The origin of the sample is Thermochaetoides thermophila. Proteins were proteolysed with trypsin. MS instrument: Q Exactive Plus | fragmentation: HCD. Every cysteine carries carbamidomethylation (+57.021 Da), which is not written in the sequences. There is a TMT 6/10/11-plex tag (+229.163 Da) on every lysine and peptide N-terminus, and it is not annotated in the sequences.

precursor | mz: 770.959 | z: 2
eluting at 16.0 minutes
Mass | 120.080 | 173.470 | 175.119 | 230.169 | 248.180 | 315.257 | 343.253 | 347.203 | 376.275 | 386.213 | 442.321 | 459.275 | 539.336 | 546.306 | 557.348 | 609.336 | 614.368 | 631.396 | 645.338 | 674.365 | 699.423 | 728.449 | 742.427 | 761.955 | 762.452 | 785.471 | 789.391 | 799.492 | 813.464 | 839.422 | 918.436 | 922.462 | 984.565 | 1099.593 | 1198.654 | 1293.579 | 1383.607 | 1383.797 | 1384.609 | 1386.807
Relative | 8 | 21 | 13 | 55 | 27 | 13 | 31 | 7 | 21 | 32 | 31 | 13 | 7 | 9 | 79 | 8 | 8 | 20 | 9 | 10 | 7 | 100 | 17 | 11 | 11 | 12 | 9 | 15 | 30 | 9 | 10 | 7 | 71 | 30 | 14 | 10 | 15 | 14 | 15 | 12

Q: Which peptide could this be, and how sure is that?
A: LVN[Deamidated]GQAPPGTK
ID confidence: 0.99
Also possible: nothing close

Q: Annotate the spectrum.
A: {"728.449": "y5", "557.348": "b3", "984.565": "y8", "230.169": "cleaved tag", "343.253": "b1", "442.321": "b2", "813.464": "b6", "1099.593": "y9", "376.275": "y1", "631.396": "y4", "742.427": "b5", "799.492": "y6", "1198.654": "y10", "315.257": "a1", "785.471": "a6", "762.452": "prec-H2O++ isotope", "761.955": "prec-H2O++", "614.368": "b4", "539.336": "b3-H2O"}

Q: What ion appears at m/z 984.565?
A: m/z 984.565 is y8: the last 8 residues (GQAPPGTK), charge 1+.

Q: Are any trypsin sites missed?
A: Zero.

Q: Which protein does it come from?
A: Endoplasmic reticulum junction formation protein lunapark (CTHT_0011300, G0S0U8, Chaetomium thermophilum), residues 280 to 290.

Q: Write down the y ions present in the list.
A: y1, y4, y5, y6, y8, y9 and y10.